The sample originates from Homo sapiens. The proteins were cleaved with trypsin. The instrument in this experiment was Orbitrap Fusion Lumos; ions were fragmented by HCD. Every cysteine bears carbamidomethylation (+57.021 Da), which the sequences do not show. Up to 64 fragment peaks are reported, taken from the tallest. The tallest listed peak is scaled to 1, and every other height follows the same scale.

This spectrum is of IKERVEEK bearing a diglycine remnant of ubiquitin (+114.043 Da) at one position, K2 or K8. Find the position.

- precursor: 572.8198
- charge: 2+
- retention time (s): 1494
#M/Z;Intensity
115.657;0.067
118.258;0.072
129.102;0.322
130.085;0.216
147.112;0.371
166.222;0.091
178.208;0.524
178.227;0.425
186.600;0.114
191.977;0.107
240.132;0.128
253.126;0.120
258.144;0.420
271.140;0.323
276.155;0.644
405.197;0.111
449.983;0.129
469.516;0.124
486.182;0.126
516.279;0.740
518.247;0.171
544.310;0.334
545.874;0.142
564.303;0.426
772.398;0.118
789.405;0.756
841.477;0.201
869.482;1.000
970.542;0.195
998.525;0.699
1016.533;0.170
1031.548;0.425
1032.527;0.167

Judged by y6+ at 789.405, b6+ at 869.482 and b7+ at 998.525, the fit is to K2 and not to K8. The site of modification is K2; the peptide is IK(gg)ERVEEK.

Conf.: 98%
Matched peaks: 147.112 -> y1+ | 276.155 -> y2+ | 405.197 -> y3+ | 789.405 -> y6+ | 1031.548 -> y7+ | 516.279 -> y7++ | 869.482 -> b6+ | 998.525 -> b7+ | 129.102 -> y1-H2O+ | 130.085 -> y1-NH3+ | 258.144 -> y2-H2O+ | 564.303 -> prec-NH3++